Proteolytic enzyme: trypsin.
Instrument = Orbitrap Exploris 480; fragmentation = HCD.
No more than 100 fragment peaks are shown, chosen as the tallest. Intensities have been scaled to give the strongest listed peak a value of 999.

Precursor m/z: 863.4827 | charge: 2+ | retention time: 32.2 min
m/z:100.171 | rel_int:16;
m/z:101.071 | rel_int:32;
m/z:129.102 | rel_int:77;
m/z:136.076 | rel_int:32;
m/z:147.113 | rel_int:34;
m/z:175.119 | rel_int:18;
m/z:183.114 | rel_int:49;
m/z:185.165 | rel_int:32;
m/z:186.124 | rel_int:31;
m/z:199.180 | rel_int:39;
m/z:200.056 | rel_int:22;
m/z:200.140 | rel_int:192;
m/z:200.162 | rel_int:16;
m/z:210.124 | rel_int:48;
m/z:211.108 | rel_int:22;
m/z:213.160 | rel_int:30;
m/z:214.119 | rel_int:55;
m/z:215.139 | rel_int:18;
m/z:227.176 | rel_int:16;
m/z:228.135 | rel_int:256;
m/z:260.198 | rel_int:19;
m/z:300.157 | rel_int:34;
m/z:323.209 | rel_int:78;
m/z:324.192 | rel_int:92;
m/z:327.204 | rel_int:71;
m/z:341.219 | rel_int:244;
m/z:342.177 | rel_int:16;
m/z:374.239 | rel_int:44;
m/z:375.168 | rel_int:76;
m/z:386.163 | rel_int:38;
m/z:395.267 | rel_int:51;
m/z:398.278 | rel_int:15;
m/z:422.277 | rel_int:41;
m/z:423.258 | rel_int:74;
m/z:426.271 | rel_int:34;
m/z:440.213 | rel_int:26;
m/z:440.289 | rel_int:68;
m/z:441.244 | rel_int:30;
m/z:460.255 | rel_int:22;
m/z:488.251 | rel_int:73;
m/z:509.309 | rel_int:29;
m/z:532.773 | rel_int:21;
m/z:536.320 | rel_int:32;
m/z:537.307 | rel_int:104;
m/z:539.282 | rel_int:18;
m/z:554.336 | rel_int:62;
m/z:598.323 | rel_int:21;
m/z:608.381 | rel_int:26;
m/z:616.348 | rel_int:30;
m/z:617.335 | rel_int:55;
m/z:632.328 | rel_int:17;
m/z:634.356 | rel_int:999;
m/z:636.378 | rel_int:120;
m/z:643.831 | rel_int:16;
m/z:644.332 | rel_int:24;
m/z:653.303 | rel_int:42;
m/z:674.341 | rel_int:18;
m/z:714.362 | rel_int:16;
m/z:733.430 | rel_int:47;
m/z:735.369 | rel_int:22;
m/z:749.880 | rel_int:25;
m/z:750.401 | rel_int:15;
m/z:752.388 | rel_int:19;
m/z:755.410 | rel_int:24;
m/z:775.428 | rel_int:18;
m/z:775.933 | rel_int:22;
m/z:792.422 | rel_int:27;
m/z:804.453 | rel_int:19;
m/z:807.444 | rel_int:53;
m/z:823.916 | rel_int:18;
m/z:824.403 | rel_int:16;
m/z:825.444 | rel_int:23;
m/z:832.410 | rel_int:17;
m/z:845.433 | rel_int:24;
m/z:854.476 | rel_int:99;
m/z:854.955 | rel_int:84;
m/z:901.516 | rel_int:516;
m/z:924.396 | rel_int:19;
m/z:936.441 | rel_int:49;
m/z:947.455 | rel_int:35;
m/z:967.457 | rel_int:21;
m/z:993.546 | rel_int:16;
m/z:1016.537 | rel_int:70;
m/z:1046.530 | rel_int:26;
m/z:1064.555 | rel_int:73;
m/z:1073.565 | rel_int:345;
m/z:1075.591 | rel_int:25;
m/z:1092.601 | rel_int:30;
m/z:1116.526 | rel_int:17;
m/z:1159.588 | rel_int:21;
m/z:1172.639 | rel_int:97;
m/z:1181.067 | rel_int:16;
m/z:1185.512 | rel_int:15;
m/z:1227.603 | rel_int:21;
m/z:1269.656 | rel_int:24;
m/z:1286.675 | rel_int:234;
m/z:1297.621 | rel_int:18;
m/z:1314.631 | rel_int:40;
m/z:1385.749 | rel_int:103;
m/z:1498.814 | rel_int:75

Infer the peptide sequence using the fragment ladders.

Since the precursor at m/z 863.4827 has charge 2+, its neutral mass is 1724.951 Da.

From the C-terminus, the y series, with water plus one proton (19.018) as its origin:
y1 147.113: +128.095 = K
y2 260.198: +113.085 = L/I
y3 374.239: +114.041 = N
y4 537.307: +163.068 = Y
y5 634.356: +97.049 = P
y6 733.430: +99.074 = V
y7 804.453: +71.023 = A
y8 901.516: +97.063 = P
y9 1016.537: +115.021 = D
y10 1073.565: +57.028 = G
y11 1172.639: +99.074 = V
y12 1286.675: +114.036 = N
y13 1385.749: +99.074 = V
y14 1498.814: +113.065 = L/I
Remainder from the last y ion to MH+: 227.14 = a gap (could be A + R, or K + V, or L/I + N, or Q + V, in either order)

b series read N-terminus first; origin at a proton (1.007):
b2 228.135: +227.128 = a gap (could be A + R, or L/I + N, or Q + V, in either order)
b3 341.219: +113.084 = L/I
b4 440.289: +99.070 = V
b5 554.336: +114.047 = N
b(n) 825.444: +271.108 = a gap that this step does not resolve
b(n) 993.546: +168.102 = a gap (could be A + P, in either order)
b(n) 1092.601: +99.055 = V

Putting the steps together: <227.128>LVNVGDPAVPYNLK. This is not a full sequence. I and L are not distinguished.

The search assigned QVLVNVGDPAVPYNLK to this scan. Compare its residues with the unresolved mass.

QV weighs 227.127, for the gap of 227.128.
Its calculated mass is 1724.946 Da, and the precursor gives 1724.951.

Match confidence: high
Assignments:
* 101.071 = a1
* 129.102 = y1-H2O
* 136.076 = immonium Y
* 147.113 = y1
* 185.165 = internal VL-CO
* 186.124 = internal VN-CO
* 200.140 = a2
* 210.124 = b2-H2O
* 211.108 = b2-NH3
* 213.160 = internal VL
* 214.119 = internal VN
* 228.135 = b2
* 260.198 = y2
* 323.209 = b3-H2O
* 324.192 = b3-NH3
* 327.204 = internal LVN
* 341.219 = b3
* 374.239 = y3
* 375.168 = internal PYN
* 422.277 = b4-H2O
* 423.258 = b4-NH3
* 426.271 = internal VLVN
* 440.289 = b4
* 488.251 = internal PYNL
* 536.320 = b5-H2O
* 537.307 = y4
* 554.336 = b5
* 617.335 = y5-NH3
* 634.356 = y5
* 636.378 = b6-NH3
* 643.831 = y12^2+
* 644.332 = y12^2+ 13C
* 733.430 = y6
* 804.453 = y7
* 807.444 = b8-H2O
* 825.444 = b8
* 854.476 = precursor-H2O^2+
* 854.955 = precursor-NH3^2+
* 901.516 = y8
* 993.546 = b10
* 1016.537 = y9
* 1073.565 = y10
* 1075.591 = b11-NH3
* 1092.601 = b11
* 1172.639 = y11
* 1269.656 = y12-NH3
* 1286.675 = y12
* 1385.749 = y13
* 1498.814 = y14